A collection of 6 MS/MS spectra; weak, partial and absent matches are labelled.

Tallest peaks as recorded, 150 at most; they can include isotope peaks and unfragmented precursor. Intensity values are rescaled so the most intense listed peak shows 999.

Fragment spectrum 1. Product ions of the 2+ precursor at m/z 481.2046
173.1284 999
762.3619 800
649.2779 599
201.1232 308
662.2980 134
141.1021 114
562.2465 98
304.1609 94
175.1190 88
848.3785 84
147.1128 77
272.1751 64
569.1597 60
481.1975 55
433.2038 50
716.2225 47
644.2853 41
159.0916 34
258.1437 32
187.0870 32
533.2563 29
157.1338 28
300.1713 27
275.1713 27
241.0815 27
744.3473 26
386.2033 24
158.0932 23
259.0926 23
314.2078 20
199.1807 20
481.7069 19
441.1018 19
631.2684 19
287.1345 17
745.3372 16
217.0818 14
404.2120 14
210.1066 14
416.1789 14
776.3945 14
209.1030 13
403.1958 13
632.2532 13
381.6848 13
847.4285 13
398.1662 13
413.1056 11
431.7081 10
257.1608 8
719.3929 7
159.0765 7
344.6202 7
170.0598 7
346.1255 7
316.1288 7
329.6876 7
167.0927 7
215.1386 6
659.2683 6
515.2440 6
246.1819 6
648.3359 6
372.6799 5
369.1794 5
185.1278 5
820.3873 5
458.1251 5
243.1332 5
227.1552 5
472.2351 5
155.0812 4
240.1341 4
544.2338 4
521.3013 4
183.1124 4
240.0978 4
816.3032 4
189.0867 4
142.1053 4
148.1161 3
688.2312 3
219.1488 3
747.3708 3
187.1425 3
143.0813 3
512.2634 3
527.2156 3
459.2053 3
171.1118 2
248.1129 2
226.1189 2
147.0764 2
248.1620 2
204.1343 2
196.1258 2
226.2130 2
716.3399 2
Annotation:
m/z 147.1128: y1
m/z 148.1161: y1 isotope
m/z 246.1819: y2
m/z 329.6876: y5++
m/z 413.1056: a3
m/z 441.1018: b3
m/z 521.3013: y4
m/z 569.1597: b4
m/z 688.2312: a5
m/z 716.2225: b5
Best hit: C(pyrocam)C(cam)HQFVK (0.40)

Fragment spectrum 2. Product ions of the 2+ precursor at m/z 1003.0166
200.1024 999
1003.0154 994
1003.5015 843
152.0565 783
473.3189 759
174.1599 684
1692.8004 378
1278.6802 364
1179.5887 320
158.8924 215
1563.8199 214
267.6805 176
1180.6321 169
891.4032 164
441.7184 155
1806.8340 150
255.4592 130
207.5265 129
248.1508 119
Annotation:
m/z 200.1024: b2
m/z 473.3189: y4
m/z 1003.0154: prec++
m/z 1179.5887: y10
m/z 1278.6802: y11
m/z 1563.8199: y14
Best hit: AQIEGEVVYEELGN(deam)GRLK (0.90)
Elemental formula: C87H141N23O31; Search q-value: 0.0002

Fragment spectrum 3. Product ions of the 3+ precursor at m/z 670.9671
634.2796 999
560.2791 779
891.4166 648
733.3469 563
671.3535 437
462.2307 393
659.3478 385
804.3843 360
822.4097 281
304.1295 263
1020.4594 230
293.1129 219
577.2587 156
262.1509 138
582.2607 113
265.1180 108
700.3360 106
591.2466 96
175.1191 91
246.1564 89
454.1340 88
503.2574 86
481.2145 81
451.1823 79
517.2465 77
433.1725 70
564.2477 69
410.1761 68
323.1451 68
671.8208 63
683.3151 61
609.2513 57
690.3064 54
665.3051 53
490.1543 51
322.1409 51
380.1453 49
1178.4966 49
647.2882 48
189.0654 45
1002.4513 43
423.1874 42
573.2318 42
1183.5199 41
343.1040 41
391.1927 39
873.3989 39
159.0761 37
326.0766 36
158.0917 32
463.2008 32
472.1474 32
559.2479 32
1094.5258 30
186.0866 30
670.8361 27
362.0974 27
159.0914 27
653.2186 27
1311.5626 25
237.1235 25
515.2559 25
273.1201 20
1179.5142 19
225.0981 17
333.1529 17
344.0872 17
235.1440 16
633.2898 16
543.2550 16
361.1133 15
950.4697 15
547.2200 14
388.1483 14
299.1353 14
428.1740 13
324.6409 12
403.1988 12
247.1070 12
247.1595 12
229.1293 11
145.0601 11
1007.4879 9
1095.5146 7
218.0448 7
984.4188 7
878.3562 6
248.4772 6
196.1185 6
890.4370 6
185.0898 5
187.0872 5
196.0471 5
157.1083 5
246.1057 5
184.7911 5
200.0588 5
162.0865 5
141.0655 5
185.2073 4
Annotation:
m/z 157.1083: y1-H2O
m/z 158.0917: y1-NH3
m/z 175.1191: y1
m/z 187.0872: b3++
m/z 388.1483: int. ENSG
m/z 462.2307: y4
m/z 559.2479: y5-H2O
m/z 577.2587: y5
m/z 634.2796: y6
m/z 647.2882: y12++
Best hit: DEKEKSDTIENSGDGETR picked at isotope +1 (0.50)

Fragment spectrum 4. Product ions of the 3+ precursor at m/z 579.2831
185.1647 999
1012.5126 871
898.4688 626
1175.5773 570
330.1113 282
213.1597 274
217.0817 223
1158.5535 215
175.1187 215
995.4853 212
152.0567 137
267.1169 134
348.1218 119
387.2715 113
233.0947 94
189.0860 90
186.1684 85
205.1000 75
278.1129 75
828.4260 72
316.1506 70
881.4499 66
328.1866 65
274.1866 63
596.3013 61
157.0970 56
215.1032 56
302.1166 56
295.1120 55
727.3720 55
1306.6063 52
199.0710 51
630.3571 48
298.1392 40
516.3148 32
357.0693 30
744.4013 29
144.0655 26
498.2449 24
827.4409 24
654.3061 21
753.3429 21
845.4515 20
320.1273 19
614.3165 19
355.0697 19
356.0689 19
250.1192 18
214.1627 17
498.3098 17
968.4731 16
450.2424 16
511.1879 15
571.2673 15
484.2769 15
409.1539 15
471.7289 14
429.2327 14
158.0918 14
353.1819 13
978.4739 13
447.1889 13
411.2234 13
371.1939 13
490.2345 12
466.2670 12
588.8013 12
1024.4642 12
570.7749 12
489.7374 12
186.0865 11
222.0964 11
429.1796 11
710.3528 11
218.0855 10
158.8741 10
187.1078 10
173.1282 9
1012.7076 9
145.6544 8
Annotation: none made
Best hit: no peptide assigned

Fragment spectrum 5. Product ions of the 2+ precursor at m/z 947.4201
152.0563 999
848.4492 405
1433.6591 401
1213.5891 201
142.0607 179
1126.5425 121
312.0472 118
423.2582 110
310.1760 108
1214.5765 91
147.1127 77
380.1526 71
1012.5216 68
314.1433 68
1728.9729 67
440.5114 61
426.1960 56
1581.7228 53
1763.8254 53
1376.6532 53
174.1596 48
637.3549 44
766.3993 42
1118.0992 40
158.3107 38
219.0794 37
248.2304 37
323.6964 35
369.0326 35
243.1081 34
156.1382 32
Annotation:
m/z 147.1127: y1
m/z 219.0794: int. AM(ox)
m/z 243.1081: b3
m/z 310.1760: y2
m/z 314.1433: b4
m/z 423.2582: y3
m/z 426.1960: int. PDNV
m/z 848.4492: y7
m/z 1126.5425: y9
m/z 1376.6532: y11
m/z 1433.6591: y12
Best hit: GANAM(ox)GYSN(deam)YPDNVIYK (0.90)
Elemental formula: C83H120N20O29S; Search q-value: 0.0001

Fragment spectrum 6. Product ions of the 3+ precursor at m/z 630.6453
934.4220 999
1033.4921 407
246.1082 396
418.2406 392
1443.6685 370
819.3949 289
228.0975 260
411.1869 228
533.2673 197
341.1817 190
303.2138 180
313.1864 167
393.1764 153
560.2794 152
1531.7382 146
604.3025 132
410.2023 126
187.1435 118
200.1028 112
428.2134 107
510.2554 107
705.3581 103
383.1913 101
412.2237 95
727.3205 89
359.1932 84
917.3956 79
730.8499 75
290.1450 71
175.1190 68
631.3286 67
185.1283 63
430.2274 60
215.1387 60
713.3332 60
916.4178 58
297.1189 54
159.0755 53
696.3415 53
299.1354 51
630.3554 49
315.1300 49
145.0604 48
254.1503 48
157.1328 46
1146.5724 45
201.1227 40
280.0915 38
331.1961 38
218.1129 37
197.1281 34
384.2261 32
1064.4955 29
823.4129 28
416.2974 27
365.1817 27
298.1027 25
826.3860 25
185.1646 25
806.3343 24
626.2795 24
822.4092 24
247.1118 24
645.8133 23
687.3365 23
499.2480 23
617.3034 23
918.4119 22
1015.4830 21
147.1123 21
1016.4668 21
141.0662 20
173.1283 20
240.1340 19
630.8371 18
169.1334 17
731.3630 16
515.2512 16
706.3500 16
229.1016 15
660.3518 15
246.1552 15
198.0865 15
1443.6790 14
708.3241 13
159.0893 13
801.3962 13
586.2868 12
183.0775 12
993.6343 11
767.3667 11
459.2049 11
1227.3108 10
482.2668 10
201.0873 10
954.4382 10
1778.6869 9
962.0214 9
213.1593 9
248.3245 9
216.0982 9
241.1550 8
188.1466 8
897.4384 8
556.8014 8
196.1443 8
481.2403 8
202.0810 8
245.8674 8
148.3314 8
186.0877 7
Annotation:
m/z 141.0662: b2-H2O
m/z 147.1123: y1
m/z 159.0755: b2
m/z 299.1354: b6-H2O++
m/z 341.1817: y3-H2O
m/z 359.1932: y3
m/z 410.2023: y7++
m/z 801.3962: y7-H2O
m/z 819.3949: y7
m/z 916.4178: y8-H2O
m/z 917.3956: y8-NH3
m/z 934.4220: y8
m/z 1015.4830: y9-H2O
m/z 1016.4668: y9-NH3
m/z 1033.4921: y9
m/z 1146.5724: y10
Best hit: SAYHVGQLVDKMSNPDK picked at isotope +1 (0.99)
Elemental formula: C81H129N23O27S; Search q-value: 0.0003

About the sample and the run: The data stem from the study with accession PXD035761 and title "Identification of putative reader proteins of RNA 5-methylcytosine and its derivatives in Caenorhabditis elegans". Organism(s): Caenorhabditis elegans. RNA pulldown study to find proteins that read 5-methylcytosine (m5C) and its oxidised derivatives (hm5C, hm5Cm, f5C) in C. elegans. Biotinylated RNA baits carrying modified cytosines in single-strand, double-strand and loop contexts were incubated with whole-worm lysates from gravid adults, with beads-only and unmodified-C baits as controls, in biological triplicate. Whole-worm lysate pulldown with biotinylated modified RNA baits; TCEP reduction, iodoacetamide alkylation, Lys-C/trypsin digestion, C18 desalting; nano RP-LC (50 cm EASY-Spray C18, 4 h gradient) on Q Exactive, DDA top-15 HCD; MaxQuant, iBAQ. For digestion, trypsin was used. Acquired on Q Exactive. Charge deconvolution was applied to those fragments whose charge was readable.